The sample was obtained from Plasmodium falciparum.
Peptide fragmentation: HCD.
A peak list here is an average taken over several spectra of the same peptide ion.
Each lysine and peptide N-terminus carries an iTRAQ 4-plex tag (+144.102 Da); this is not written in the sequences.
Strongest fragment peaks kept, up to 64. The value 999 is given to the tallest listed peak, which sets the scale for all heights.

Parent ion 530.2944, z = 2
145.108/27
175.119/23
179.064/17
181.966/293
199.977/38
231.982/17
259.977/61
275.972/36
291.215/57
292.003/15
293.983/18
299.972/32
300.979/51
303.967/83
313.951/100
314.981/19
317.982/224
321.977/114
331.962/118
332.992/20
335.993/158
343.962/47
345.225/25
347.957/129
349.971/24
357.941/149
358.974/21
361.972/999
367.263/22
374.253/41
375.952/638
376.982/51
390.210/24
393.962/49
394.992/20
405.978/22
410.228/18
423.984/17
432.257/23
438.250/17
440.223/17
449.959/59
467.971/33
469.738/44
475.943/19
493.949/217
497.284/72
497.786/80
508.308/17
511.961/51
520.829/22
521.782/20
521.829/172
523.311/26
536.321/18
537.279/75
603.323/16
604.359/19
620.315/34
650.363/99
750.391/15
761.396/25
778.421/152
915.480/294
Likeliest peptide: HQIFGSAR, good
Mods: only the fixed ones; Formula: C44[13C]3H74N15[15N]O12; Bonds covered: 5 of 7; Residues the ladder does not order: G5-A7
Marked peaks:
cleaved tag: 145.108
y1: 175.119
y4: 390.210
b2: 410.228
p-NH3^2+: 521.782
b3: 523.311
y5: 537.279
y6: 650.363
y7-NH3: 761.396
y7: 778.421